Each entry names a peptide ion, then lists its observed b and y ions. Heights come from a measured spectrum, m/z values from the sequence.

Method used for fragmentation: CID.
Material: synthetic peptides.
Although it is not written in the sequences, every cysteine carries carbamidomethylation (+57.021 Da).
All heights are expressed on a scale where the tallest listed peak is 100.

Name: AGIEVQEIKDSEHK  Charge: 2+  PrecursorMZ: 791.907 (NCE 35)
242.1499/2[b3] 284.1717/7[y2] 371.1925/10[b4] 413.2143/2[y3] 470.2609/8[b5]
484.7742/2[b9^2+] 493.2511/1[y8^2+] 500.2463/23[y4] 542.2877/4[b10^2+] 557.2804/4[y9^2+]
598.3195/12[b6] 606.8146/18[y10^2+] 615.2733/19[y5] 650.3250/7[b12^2+] 671.3359/14[y11^2+]
718.8544/41[b13^2+] 727.3621/100[b7] 743.3682/30[y6] 756.3887/14[y13^2+] 840.4462/16[b8]
856.4523/19[y7] 968.5411/8[b9] 985.4949/27[y8] 1083.5681/31[b10] 1113.5535/23[y9]
1170.6001/6[b11] 1212.6219/16[y10] 1299.6427/27[b12] 1341.6644/5[y11] 1436.7015/8[b13]
1454.7485/2[y12]

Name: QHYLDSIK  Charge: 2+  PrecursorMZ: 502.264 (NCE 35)
147.1128/2[y1] 260.1969/6[y2] 266.1248/15[b2] 271.6397/3[b4^2+] 288.1736/100[y5^2+]
347.2289/62[y3] 372.6692/2[b6^2+] 429.1881/5[b3] 438.2347/12[y7^2+] 462.2558/18[y4]
542.2722/2[b4] 575.3399/16[y5] 657.2991/13[b5] 738.4033/68[y6] 857.4152/5[b7]

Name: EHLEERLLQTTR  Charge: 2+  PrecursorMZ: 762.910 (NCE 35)
267.1088/3[b2] 377.2143/3[y3] 380.1928/5[b3] 444.2747/3[y7^2+] 505.2729/5[y4]
509.2354/18[b4] 510.7773/1[b8^2+] 573.3173/2[y9^2+] 574.8066/2[b9^2+] 618.3569/5[y5]
629.8593/7[y10^2+] 638.2780/5[b5] 698.3888/100[y11^2+] 731.4410/25[y6] 794.3792/3[b6]
887.5421/8[y7] 907.4632/2[b7] 1016.5847/8[y8] 1020.5472/3[b8] 1148.6058/3[b9]
1249.6536/1[b10] 1350.7012/4[b11]

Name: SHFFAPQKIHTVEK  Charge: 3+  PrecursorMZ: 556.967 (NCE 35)
225.0982/20[b2] 276.1554/2[y2] 295.6397/1[b5^2+] 363.7109/2[y6^2+] 372.1666/11[b3]
375.2238/1[y3] 427.7584/2[y7^2+] 472.2429/1[b8^2+] 476.2715/4[y4] 491.7876/2[y8^2+]
519.2350/5[b4] 528.7849/15[b9^2+] 540.3140/14[y9^2+] 575.8326/5[y10^2+] 590.2722/8[b5]
597.3143/2[b10^2+] 613.3304/8[y5] 649.3668/26[y11^2+] 687.3250/2[b6] 697.3724/5[b12^2+]
722.9010/100[y12^2+] 726.4145/8[y6] 761.8937/11[b13^2+] 815.3835/4[b7] 854.5094/4[y7]
943.4785/2[b8] 1079.6207/2[y9]

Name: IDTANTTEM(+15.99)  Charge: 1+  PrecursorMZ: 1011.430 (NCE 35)
295.0958/4[y2] 396.1435/12[y3] 401.2031/2[b4] 497.1912/31[y4] 515.2460/13[b5]
611.2341/40[y5] 616.2937/33[b6] 682.2712/49[y6] 717.3414/35[b7] 783.3189/35[y7]
846.3840/100[b8] 898.3458/2[y8]